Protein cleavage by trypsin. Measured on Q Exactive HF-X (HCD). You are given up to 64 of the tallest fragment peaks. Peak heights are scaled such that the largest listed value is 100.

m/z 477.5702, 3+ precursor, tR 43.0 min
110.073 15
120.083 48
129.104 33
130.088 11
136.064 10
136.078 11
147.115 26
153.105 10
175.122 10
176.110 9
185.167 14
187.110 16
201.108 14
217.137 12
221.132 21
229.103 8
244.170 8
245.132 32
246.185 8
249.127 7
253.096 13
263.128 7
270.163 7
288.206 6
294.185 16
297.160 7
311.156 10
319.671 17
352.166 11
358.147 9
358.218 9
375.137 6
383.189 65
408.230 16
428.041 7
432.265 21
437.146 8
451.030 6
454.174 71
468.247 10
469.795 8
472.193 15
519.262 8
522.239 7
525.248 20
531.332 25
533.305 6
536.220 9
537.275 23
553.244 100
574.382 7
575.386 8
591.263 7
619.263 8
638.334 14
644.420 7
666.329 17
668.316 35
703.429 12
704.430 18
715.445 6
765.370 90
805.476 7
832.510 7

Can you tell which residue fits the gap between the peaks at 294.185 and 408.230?
The match is asparagine (N): gap 114.045, residue mass 114.043.

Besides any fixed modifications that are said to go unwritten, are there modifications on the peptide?
Modifications to report: none.

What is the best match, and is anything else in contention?
NSHDVIPMENFK
Conf.: high, 99%

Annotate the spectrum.
553.24 b5
765.37 y6
454.17 b4
383.19 y6^2
120.08 imm F
668.32 y5
129.10 y1-H2O
147.12 y1
537.28 y4
525.25 a5
666.33 b6
294.19 y2
408.23 y3
472.19 int. PMEN
110.07 imm H
638.33 a6
201.11 int. PM-CO
253.10 int. HD
352.17 int. HDV
130.09 y1-NH3
536.22 b5-NH3
358.15 int. PME
619.26 int. PMENF
229.10 int. PM
437.15 b4-NH3
519.26 y4-H2O
375.14 int. MEN

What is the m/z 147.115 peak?
At m/z 147.115 the ion is y1, which denotes the last residue (K), charge 1+.

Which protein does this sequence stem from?
23S rRNA (Uracil(1939)-C(5))-methyltransferase RlmD (rlmD, A0AAW8R6R8, Carnobacterium divergens), residues 156 to 167 (other genes whose proteins hold it: 1).

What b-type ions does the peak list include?
b4, b5 and b6.

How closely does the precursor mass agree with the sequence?
Calculated m/z: 477.5626; error: +15.9 ppm.